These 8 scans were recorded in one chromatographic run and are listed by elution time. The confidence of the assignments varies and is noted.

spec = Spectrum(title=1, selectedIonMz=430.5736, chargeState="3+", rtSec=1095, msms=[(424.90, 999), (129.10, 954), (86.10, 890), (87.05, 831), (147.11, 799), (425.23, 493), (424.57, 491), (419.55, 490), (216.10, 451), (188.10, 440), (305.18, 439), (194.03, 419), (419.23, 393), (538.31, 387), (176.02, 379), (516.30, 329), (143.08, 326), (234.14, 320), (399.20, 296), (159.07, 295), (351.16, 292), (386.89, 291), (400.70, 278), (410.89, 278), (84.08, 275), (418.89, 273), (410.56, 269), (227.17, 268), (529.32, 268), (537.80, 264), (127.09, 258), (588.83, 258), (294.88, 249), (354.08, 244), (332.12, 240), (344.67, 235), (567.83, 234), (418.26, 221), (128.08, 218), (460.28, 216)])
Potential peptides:
1. NTIKDEK(+43.01)IASK | medium, 75%
2. NTIK(+43.01)DEKIASK | very low, 10%
Positional isomers that this scan does not fully resolve.
What each peak is (top candidate): {"precursor-NH3+++": 424.90, "Imm-L/I": 86.10, "a1+": 87.05, "y1+": 147.11, "precursor-H2O+++": 424.57, "b2+": 216.10, "a2+": 188.10, "y3+": 305.18, "y2+": 234.14, "Imm-K-NH3": 84.08, "y9++": 537.80, "y4+": 418.26}

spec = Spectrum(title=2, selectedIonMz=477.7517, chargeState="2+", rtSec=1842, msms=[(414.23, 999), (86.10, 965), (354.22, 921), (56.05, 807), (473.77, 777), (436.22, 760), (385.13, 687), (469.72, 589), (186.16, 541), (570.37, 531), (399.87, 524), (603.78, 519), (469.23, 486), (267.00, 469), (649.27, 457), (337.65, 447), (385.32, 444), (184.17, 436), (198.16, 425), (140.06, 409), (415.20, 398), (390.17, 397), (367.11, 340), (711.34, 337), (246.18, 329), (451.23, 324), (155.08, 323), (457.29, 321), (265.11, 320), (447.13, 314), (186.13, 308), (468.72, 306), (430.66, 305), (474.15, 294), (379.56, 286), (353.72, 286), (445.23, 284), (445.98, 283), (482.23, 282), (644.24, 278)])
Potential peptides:
1. C(+57.02)SHLGRPK | fairly high, 95%
What each peak is: {"Imm-L/I": 86.10, "y6++": 354.22, "b3+": 385.13, "b6+": 711.34, "y4+": 457.29}

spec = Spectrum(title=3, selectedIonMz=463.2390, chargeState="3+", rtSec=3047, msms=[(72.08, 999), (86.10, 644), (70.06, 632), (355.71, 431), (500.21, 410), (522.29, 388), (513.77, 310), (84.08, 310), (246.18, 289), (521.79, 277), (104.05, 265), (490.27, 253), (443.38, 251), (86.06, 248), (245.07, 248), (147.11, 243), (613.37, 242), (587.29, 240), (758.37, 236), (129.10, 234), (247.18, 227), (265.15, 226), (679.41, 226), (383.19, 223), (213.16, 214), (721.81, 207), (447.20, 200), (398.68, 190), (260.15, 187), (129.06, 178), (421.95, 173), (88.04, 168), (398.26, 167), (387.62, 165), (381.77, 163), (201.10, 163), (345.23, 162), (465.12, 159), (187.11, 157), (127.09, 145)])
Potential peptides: not identified

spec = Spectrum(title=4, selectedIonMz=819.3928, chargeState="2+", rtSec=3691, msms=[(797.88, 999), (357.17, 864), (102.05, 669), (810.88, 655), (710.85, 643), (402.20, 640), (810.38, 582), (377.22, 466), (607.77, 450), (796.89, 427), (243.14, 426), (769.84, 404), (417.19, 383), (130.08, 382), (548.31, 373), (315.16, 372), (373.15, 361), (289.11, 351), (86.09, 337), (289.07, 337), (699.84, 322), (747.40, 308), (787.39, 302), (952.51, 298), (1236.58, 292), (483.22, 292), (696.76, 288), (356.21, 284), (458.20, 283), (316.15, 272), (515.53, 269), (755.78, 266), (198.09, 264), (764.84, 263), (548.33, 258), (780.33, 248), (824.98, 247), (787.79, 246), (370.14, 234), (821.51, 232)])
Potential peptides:
1. SSGGLSDDEIEK(+43.01)MVK | very low, 30%
2. SSGGLSDDEIEKMVK(+43.01) | very low, 10%
Positional isomers that this scan does not fully resolve.
What each peak is (top candidate): {"Imm-E": 102.05, "precursor-NH3++": 810.88, "b5+": 402.20, "precursor-H2O++": 810.38, "y3+": 377.22, "y1-NH3+": 130.08, "b4+": 289.11, "Imm-L/I": 86.09, "y10+": 1236.58, "int LSD": 316.15, "y4+": 548.33}

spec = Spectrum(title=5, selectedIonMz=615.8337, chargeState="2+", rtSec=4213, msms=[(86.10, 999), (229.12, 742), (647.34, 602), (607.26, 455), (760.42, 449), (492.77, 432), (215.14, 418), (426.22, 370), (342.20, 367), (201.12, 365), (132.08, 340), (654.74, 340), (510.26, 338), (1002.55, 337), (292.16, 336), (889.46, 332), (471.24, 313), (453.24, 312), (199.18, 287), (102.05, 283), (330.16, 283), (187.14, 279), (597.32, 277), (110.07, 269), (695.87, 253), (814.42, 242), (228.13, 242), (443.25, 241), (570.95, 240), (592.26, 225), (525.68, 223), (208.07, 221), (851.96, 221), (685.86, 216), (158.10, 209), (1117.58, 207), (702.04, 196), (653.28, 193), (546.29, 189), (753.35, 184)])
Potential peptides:
1. LDLELTVE(+14.02)ER | low, 45%
2. LDLELTVEE(+14.02)R | low, 45%
Positional isomers that this scan does not fully resolve.
What each peak is (top candidate): {"Imm-L/I": 86.10, "b2+": 229.12, "y5+": 647.34, "y6+": 760.42, "y8-H2O++": 492.77, "int LT": 215.14, "b3+": 342.20, "a2+": 201.12, "y8+": 1002.55, "y7+": 889.46, "b4+": 471.24, "b4-H2O+": 453.24, "a4+": 443.25, "y9+": 1117.58, "y4+": 546.29}

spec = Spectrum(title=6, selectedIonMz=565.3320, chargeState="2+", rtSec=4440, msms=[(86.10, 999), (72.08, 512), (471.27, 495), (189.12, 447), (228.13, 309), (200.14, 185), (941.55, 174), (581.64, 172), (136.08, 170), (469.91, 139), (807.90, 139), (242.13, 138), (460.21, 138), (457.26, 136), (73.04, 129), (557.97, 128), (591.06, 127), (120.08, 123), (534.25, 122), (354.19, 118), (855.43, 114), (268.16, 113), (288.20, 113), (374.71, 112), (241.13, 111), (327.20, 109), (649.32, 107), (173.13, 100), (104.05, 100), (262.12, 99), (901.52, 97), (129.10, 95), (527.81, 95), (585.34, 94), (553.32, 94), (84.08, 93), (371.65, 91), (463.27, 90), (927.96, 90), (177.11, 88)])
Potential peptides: not identified

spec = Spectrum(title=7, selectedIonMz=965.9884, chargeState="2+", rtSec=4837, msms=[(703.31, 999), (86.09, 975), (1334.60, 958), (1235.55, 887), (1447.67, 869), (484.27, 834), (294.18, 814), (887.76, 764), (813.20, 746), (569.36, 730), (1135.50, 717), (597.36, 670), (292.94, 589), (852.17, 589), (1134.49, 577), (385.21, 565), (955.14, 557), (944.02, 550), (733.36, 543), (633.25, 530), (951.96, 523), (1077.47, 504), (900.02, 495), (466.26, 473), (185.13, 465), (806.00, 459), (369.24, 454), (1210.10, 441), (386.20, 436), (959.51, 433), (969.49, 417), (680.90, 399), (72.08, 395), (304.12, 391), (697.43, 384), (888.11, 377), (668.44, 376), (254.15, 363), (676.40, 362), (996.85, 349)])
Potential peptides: unassigned

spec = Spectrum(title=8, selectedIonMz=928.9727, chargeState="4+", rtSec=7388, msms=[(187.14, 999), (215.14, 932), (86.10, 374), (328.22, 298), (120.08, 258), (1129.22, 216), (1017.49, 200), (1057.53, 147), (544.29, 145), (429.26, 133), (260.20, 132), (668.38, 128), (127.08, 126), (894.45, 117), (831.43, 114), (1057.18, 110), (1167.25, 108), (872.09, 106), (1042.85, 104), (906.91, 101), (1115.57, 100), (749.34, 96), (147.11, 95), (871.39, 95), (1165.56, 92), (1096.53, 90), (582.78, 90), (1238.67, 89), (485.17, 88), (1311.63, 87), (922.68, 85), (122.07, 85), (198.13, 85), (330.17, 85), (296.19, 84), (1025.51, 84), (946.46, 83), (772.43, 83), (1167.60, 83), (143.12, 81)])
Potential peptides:
1. TLLTDPIFRPLVEK(+43.01)YAADEDAFFADYAEAHLK | very low, 35%
What each peak is: {"a2+": 187.14, "b2+": 215.14, "Imm-L/I": 86.10, "b3+": 328.22, "Imm-F": 120.08, "y29+++": 1129.22, "y9+": 1017.49, "b5+": 544.29, "b4+": 429.26, "y2+": 260.20, "y6+": 668.38, "y7+": 831.43, "y27+++": 1057.18, "y16++": 906.91, "y13++": 749.34, "y1+": 147.11, "y15++": 871.39, "y10++": 582.78, "y11+": 1311.63, "y8+": 946.46}

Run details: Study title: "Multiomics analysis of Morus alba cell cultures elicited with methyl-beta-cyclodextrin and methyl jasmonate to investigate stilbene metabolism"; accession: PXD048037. Material from Morus alba was analysed. Recorded for this sample: material: suspension culture cells; extract: total protein, phenol extraction, tryptic digest. The protease used was trypsin. Precursors were fragmented using CID; instrument: 6550 iFunnel Q-TOF LC/MS.